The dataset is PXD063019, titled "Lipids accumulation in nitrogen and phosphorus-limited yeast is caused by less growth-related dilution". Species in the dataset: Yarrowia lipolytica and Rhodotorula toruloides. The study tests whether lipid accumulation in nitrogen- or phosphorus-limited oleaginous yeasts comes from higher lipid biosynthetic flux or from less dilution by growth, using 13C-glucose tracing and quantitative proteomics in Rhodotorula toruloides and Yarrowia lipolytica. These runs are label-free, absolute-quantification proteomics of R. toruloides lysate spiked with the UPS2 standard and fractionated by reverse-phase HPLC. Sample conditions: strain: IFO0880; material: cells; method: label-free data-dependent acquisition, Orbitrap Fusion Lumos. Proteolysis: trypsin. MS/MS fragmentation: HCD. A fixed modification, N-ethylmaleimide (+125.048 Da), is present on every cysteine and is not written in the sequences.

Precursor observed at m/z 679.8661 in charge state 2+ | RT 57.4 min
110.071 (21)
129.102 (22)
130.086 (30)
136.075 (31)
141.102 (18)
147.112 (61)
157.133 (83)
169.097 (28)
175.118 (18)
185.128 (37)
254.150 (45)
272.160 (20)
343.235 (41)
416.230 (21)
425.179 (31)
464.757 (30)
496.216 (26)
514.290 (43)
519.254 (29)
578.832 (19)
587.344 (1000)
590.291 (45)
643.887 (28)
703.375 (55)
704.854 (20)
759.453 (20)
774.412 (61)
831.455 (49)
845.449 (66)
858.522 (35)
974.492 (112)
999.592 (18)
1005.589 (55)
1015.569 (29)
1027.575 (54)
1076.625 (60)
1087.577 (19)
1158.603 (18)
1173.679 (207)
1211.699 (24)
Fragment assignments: [(175.12, "y1 +R"), (519.25, "y4 +TNE"), (590.29, "y5 +A"), (703.38, "y6 +L"), (774.41, "y7 +A"), (845.45, "y8 +A"), (974.49, "y9 +E"), (1087.58, "y10 +I"), (272.16, "b3 +LSA"), (514.29, "b5 +IE"), (254.15, "b3-H2O")]
Candidate: LSAIEAALATNER (confident, 99%)
Mods: none
Calculated monoisotopic mass: 1357.7201 Da
Mass error: -1.8 ppm
Intensity explained: 20%
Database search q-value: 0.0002
Measured neutral mass: 1357.718 Da